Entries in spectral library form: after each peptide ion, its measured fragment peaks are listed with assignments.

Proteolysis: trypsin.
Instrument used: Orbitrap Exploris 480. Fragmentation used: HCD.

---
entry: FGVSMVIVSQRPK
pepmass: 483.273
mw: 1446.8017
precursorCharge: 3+
x: [120.081,129.102,130.086,136.076,143.082,143.118,147.113,157.097,173.092,175.119,177.103,185.165,191.085,199.181,201.124,203.122,205.097,207.113,213.160,219.080,226.120,228.962,228.993,231.117,244.130,244.163,300.139,304.165,318.148,345.227,357.160,372.197,373.190,375.170,400.266,414.261,431.235,446.240,463.794,472.259,474.239,487.264,504.229,522.239,528.327,529.324,572.832,586.334,598.336,615.357,621.308,650.877,651.373,697.403,714.425,738.342,739.350,764.437,810.491,827.509,827.699,926.577,1057.609,1144.646]
rel: [100,11,2,11,2,3,4,3,2,2,8,5,6,3,3,4,13,2,4,15,4,2,5,3,7,2,4,2,11,2,3,4,3,3,3,3,3,2,3,2,4,3,3,4,6,3,6,2,4,40,4,2,5,3,42,3,3,2,2,35,2,14,2,4]
assignment: ["immonium F","y1-H2O","y1-NH3",null,null,null,"y1","internal-GV",null,null,"a2","internal-VI-CO","internal-SM-CO",null,null,"internal-MV-CO","b2",null,"internal-VI","internal-SM","internal-GVS-H2O",null,null,"internal-MV","internal-GVS","y2","internal-VSM-H2O","b3","internal-VSM",null,null,"internal-SQR","b4-H2O","internal-GVSM","y3","y7(2+)","internal-SMVI",null,"y8(2+)",null,null,null,"b5-H2O","b5","y4",null,"y10(2+)",null,"y5-NH3","y5","b6","y12(2+)",null,"y6-NH3","y6",null,null,null,"y7-NH3","y7",null,"y8","y9","y10"]
Conf.: very strong, 99%